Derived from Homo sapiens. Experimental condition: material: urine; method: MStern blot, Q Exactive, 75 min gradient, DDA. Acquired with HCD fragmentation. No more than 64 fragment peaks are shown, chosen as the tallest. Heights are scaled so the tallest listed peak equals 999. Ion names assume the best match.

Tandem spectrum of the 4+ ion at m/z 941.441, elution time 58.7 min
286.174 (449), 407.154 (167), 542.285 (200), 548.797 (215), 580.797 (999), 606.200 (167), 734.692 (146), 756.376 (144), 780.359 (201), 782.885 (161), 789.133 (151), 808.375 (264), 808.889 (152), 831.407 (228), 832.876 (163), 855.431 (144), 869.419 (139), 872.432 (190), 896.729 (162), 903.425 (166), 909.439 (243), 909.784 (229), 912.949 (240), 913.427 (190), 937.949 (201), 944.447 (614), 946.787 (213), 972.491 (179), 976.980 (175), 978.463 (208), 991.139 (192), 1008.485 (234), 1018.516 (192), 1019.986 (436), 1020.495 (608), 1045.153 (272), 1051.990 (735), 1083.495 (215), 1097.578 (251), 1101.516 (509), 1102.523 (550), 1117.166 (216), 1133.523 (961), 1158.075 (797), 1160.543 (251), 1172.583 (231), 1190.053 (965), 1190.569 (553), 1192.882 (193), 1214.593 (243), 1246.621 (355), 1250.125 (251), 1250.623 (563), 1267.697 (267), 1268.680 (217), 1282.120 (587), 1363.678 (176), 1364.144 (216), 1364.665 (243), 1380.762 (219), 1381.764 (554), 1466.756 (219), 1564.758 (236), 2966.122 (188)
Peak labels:
b(3) 286.174
internal YDQ 407.154
y(9)-CH4SO^2 548.797
y(9)^2 580.797
y(14)^2 808.375
y(22)^3 831.407
y(15)^2 872.432
y(24)^3 909.439
y(17)^2 944.447
y(18)^2 1008.485
y(19)^2 1051.990
y(20)^2 1133.523
y(21)^2 1190.053
y(31)^3 1192.882
y(22)^2 1246.621
y(23)-CH4SO^2 1250.125
y(23)-CH4SO^2 13C 1250.623
y(23)^2 1282.120
Peptide call: SVVETDYDQYALLYSQGSKGPGEDFRM(ox)ATLYSR
Match probability: 0.90
Not ruled out: none
Modifications: oxidation on M27
Chemical formula: C165H248N42O57S
Theoretical neutral mass: 3761.7519 Da
Intensity explained: 41%
Bonds covered: 13 of 32
From protein: Prostaglandin-H2 D-isomerase (PTGDS, P41222)
Protein positions: 119-151
Taxon: Homo sapiens
Order not fixed by the main ion series: S1-V2, E4-Q9, G17-S18, G20-D24, F25-R33